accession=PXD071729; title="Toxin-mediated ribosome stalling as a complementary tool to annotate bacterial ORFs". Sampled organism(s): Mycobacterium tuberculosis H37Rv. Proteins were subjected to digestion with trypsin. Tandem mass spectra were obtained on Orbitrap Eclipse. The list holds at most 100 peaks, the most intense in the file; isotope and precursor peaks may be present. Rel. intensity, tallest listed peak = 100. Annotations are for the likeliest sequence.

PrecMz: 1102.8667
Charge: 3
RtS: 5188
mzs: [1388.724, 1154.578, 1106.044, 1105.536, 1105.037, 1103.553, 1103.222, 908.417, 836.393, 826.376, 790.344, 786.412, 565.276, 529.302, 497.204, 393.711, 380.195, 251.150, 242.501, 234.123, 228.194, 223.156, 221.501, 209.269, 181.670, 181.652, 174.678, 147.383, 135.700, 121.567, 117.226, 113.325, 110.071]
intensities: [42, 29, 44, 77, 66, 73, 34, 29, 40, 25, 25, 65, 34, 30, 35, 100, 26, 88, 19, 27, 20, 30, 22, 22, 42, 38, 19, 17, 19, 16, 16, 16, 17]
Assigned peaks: 786.41 is y6+, 393.71 is y6++, 1105.04 is y20++, 1154.58 is y21++, 251.15 is b2+, 380.20 is b3+, 565.28 is b5+, 223.16 is a2+, 110.07 is imm(H), 1105.54 is y20++ isotope, 1106.04 is y20++ 2nd isotope
Possible identities:
* LHEGQTTMTVPGGVEVPVETDDIDHFGNRR | 60%
Observed mass: 3305.578 Da